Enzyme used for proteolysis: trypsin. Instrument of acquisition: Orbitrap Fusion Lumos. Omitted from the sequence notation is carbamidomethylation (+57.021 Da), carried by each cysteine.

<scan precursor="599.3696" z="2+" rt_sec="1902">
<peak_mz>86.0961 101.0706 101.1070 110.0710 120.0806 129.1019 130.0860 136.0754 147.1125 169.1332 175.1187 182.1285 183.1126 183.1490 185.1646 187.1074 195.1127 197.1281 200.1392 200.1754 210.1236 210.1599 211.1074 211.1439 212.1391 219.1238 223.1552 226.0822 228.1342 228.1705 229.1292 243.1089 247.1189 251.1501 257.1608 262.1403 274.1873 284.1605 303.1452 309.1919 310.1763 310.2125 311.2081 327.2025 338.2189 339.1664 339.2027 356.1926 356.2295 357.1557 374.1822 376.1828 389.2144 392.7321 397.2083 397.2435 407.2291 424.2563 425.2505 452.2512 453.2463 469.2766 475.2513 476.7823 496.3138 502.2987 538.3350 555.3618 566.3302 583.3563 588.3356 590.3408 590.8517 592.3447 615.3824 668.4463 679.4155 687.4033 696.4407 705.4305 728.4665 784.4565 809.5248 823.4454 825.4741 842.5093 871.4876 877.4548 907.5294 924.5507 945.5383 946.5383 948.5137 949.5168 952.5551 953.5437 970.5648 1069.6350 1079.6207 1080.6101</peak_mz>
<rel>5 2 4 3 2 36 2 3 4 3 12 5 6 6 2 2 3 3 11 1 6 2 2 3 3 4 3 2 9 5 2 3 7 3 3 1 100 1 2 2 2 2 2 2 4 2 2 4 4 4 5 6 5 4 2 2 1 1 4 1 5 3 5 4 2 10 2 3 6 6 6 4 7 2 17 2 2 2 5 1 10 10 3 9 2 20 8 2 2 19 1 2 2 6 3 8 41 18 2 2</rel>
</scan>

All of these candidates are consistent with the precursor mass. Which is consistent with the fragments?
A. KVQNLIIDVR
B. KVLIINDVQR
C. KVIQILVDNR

KVQNLIIDVR, labeled A. Matched b and y ions by option: 15 for A, 4 for B and 4 for C.

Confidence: secure
Peaks accounted for:
* 86.0961 = immonium L/I
* 101.0706 = immonium Q
* 101.1070 = a1
* 175.1187 = y1
* 200.1754 = a2
* 210.1599 = b2-H2O
* 211.1439 = b2-NH3
* 228.1705 = b2
* 243.1089 = int. QN
* 257.1608 = y2-NH3
* 274.1873 = y2
* 338.2189 = b3-H2O
* 339.2027 = b3-NH3
* 356.1926 = int. QNL
* 356.2295 = b3
* 389.2144 = y3
* 453.2463 = b4-NH3
* 469.2766 = int. QNLI
* 476.7823 = y8-H2O^2
* 502.2987 = y4
* 555.3618 = a5
* 566.3302 = b5-NH3
* 583.3563 = b5
* 590.8517 = parent-NH3^2
* 615.3824 = y5
* 668.4463 = a6
* 679.4155 = b6-NH3
* 696.4407 = b6
* 728.4665 = y6
* 809.5248 = b7
* 842.5093 = y7
* 907.5294 = b8-NH3
* 924.5507 = b8
* 952.5551 = y8-H2O
* 953.5437 = y8-NH3
* 970.5648 = y8
* 1069.6350 = y9
Another precursor seems to contribute: QVVSPVLVNDK (2+, m/z 599.34): y1 147.1125, b2 228.1342, y2 262.1403, b3 327.2025, y3 376.1828, y4 475.2513, y5 588.3356, y6 687.4033, y7 784.4565, y8 871.4876